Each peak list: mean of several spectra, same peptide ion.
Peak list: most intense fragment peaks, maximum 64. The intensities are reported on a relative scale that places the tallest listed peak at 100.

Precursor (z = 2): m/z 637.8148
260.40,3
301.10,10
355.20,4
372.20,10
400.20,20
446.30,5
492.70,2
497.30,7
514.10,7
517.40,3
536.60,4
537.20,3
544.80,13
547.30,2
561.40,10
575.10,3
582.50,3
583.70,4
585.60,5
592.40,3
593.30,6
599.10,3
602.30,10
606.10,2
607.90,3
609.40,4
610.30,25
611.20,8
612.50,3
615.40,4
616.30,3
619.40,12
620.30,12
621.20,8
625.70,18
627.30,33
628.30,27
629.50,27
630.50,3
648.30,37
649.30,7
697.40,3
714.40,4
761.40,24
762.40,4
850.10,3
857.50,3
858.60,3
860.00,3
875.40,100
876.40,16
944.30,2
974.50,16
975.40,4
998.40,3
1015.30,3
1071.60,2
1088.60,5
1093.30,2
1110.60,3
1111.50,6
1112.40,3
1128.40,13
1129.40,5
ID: DANVNISDDAIK
Conf.: almost certain, 99%
Alternative assignments: none
Calculated monoisotopic mass: 1273.6150 Da; Explained intensity: 66%; Backbone bonds with an ion: 9 of 11; Residues the ladder does not order: D1-A2, A10-I11
Fragment annotation: b3 = 301.10; a4 = 372.20; b4 = 400.20; y4 = 446.30; b5-NH3 = 497.30; y10 2+ = 544.80; y5 = 561.40; b6-NH3 = 610.30; b6-NH3 isotope = 611.20; b6 = 627.30; y6 = 648.30; y6 isotope = 649.30; b7-NH3 = 697.40; b7 = 714.40; y7 = 761.40; y7 isotope = 762.40; y8-H2O = 857.50; y8 = 875.40; y8 isotope = 876.40; b9 = 944.30; y9 = 974.50; y9 isotope = 975.40; b10-NH3 = 998.40; y10-NH3 = 1071.60; y10 = 1088.60; b11-NH3 = 1111.50; b11-NH3 isotope = 1112.40; b11 = 1128.40; b11 isotope = 1129.40

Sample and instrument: Sample organism: Schizosaccharomyces pombe. Which fragmentation method? CID. Fragment m/z values are accurate only to about 0.5.